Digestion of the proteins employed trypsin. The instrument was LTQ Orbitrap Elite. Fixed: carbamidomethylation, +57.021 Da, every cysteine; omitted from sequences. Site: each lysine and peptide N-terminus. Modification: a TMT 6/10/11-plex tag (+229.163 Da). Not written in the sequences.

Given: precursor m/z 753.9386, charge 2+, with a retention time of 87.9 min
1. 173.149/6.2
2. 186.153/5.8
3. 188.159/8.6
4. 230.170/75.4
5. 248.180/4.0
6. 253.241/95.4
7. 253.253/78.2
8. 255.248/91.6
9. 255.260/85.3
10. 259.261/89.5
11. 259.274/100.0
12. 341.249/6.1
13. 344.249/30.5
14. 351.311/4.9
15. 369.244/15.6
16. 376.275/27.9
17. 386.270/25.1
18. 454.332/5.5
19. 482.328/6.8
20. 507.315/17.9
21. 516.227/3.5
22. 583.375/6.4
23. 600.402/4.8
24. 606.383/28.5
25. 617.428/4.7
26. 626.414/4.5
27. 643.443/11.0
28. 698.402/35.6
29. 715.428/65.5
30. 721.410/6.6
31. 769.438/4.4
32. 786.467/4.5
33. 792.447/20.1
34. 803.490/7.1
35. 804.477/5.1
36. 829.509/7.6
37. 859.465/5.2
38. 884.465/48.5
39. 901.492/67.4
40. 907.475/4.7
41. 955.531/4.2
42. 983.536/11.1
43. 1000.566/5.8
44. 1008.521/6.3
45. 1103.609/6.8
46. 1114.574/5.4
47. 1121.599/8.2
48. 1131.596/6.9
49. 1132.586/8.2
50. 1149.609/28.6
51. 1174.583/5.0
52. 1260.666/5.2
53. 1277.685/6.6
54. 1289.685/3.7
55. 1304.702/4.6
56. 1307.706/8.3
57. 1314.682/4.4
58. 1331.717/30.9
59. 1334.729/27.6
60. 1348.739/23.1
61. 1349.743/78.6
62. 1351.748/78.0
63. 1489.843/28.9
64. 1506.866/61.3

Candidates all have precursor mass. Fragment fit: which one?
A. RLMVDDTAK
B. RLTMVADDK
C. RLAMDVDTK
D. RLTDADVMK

Pick D, RLTDADVMK. How many b and y ions does each candidate match? 5 for A, 7 for B, 5 for C and 15 for D.

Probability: 0.99
Peak assignments: 230.170: tag ion, 376.275: y1+, 386.270: b1+, 482.328: b2-NH3+, 507.315: y2+, 583.375: b3-NH3+, 600.402: b3+, 606.383: y3+, 698.402: b4-NH3+, 715.428: b4+, 721.410: y4+, 769.438: b5-NH3+, 786.467: b5+, 792.447: y5+, 884.465: b6-NH3+, 901.492: b6+, 907.475: y6+, 983.536: b7-NH3+, 1000.566: b7+, 1008.521: y7+, 1103.609: a8+, 1114.574: b8-NH3+, 1121.599: y8+, 1131.596: b8+, 1506.866: p+